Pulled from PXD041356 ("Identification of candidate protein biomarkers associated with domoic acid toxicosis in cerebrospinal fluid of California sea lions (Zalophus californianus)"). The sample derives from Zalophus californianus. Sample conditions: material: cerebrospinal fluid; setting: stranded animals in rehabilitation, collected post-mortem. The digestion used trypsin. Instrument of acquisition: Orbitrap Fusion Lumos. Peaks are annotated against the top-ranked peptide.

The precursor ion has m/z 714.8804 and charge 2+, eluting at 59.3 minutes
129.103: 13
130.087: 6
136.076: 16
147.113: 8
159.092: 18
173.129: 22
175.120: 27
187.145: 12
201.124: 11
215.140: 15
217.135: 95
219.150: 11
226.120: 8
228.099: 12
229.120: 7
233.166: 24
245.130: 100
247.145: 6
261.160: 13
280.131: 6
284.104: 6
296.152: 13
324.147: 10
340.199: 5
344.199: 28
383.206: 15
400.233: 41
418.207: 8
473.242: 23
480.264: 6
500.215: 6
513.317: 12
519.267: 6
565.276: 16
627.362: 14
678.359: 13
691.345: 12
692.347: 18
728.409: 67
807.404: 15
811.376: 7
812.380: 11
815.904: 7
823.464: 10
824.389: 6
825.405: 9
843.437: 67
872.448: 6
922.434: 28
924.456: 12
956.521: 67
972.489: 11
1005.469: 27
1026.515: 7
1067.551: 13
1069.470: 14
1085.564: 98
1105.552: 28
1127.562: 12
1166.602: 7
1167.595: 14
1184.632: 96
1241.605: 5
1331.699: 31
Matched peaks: y1 (175.120) | internal VE-CO (201.124) | a2 (217.135) | internal FV-CO (219.150) | internal PAG (226.120) | internal VE (229.120) | b2 (245.130) | internal FV (247.145) | b3 (344.199) | y4-NH3 (383.206) | y4 (400.233) | b4 (473.242) | y5 (513.317) | y6 (627.362) | y7 (728.409) | y8 (843.437) | y9 (956.521) | y10-H2O (1067.551) | y10 (1085.564) | y11 (1184.632) | y12 (1331.699)
Leading candidate: PFVELDTNLPAGR
Match probability: 99%
Close rivals: -
Mods: none | Elemental formula: C64H101N17O20 | Calculated monoisotopic mass: 1427.7409 Da | Bond coverage: 10 of 12 | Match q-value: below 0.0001 | Organism: Zalophus californianus | Precursor neutral mass: 1427.746 Da